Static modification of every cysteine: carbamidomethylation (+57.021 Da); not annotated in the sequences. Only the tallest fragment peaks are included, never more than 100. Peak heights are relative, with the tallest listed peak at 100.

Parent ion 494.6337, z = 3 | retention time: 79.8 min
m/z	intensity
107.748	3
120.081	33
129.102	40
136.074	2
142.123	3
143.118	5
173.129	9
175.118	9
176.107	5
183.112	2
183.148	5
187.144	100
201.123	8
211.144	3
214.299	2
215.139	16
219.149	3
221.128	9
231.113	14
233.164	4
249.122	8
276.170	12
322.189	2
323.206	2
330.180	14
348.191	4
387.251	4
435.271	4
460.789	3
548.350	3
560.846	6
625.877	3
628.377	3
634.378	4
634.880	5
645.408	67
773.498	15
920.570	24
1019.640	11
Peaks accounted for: 187.14 [a2], 645.41 [y5], 120.08 [immonium F], 920.57 [y7], 215.14 [b2], 773.50 [y6], 330.18 [int FTV-18], 231.11 [int FT-18], 276.17 [int FK], 1019.64 [y8], 221.13 [int FT-28], 173.13 [int TV-28], 175.12 [y1], 249.12 [int FT], 201.12 [int TV], 560.85 [y9^2+], 183.15 [int PL-28], 634.88 [y10^2+ M+1], 634.38 [y10^2+], 387.25 [y6^2+], 348.19 [int FTV], 435.27 [y3], 211.14 [int PL], 628.38 [y5-17], 460.79 [y7^2+], 548.35 [y4], 323.21 [y5^2+], 322.19 [y2], 183.11 [int TV-18]
Proposed peptide: TLFTVFKPLLFR [99%]
Modified residues: none
Molecular formula: C75H116N16O15
Intensity explained: 85%
Bonds covered: 10 of 11
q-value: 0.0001
From protein: Uncharacterized protein (ASPBRDRAFT_119451, A0A1L9USW0)
Organism: Aspergillus brasiliensis

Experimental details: The sample was taken from Aspergillus brasiliensis CBS 101740. Sample conditions: strain: CBS 101740; material: conidia; treatment: untreated control; dose: 0 J/cm2. The proteins underwent trypsin digestion. For these measurements the instrument was Q Exactive HF.